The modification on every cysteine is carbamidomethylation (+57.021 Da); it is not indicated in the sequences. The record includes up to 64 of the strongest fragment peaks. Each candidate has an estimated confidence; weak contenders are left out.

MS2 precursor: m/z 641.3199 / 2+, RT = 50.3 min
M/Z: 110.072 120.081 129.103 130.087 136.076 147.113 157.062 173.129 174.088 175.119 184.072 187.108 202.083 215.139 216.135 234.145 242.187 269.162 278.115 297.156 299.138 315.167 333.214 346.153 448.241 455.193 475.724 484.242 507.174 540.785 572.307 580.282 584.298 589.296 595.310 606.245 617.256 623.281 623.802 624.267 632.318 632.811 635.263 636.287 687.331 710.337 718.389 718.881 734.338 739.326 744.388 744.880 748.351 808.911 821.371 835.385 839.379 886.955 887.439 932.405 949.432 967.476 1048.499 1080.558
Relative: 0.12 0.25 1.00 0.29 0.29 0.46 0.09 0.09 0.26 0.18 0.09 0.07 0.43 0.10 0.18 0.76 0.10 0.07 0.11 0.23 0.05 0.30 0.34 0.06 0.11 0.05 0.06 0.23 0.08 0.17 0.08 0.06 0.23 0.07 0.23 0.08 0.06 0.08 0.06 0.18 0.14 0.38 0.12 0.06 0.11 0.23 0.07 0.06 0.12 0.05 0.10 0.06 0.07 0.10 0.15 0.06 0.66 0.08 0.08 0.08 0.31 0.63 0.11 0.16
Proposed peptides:
1. NSLKEDFDVSK (almost certain)
Modifications: none | Calculated monoisotopic mass: 1280.6248 Da | Precursor mass error: +0.3 ppm | Intensity explained: 76% | Backbone bonds with an ion: 10 of 10 | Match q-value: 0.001 | From protein: Putative lipoprotein (PBR_1848, D8DUU5) | Location: 173-183 | Precursor neutral mass: 1280.625 Da
Ion assignments: 120.081 F immonium | 129.103 y1-H2O | 130.087 y1-NH3 | 147.113 y1 | 174.088 a2 | 184.072 b2-H2O | 187.108 int VS | 202.083 b2 | 216.135 y2-H2O | 234.145 y2 | 242.187 int LK | 297.156 b3-H2O | 315.167 b3 | 333.214 y3 | 448.241 y4 | 475.724 y8-NH3++ | 484.242 y8++ | 507.174 int EDFD | 540.785 y9++ | 572.307 b5 | 584.298 y10++ | 595.310 y5 | 632.318 parent-H2O++ | 632.811 parent-NH3++ | 687.331 b6 | 710.337 y6 | 821.371 y7-H2O | 839.379 y7 | 932.405 b8-NH3 | 949.432 b8 | 967.476 y8 | 1048.499 b9 | 1080.558 y9

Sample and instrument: Sampled organism(s): Segatella baroniae B14. The digestion used trypsin. Spectra from Q Exactive HF, fragmentation method HCD.